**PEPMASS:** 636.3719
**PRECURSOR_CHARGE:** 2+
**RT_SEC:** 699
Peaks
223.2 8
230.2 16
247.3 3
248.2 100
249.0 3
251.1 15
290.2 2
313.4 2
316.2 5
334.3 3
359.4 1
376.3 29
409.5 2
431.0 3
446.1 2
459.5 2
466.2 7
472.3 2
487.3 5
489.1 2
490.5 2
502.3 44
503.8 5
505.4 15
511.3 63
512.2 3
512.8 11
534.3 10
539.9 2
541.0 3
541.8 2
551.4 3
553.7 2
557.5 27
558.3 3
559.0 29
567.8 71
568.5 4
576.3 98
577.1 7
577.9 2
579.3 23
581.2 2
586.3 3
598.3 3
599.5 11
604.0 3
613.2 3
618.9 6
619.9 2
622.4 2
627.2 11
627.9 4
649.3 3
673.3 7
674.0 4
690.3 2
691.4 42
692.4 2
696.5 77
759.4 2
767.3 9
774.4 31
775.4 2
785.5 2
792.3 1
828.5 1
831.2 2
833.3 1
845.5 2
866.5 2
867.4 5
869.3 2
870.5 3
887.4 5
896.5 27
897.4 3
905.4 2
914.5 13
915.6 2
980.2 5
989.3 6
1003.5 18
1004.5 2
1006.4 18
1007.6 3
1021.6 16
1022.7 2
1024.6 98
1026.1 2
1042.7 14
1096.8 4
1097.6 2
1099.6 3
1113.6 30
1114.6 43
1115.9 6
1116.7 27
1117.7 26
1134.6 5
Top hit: [TMT6plex]-ELHSAEK[TMT6plex]
Confidence: 75%
Could also be: none in contention
Assignments: 376.3 [y1], 487.3 [y2-H2O], 505.4 [y2], 576.3 [y3], 627.2 [precursor-H2O^2+], 696.5 [b4], 896.5 [b6], 897.4 [b6 iso1]

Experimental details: Species listed for the study: Homo sapiens and Mus musculus. Experimental condition: material: sorted blood reticulocytes; method: TMT multiplexed, SPS-MS3 with FAIMS; fraction: BPRP fraction 02. Peptides were produced with trypsin as the protease. These are CID spectra. Fragment tolerance: 0.5 m/z.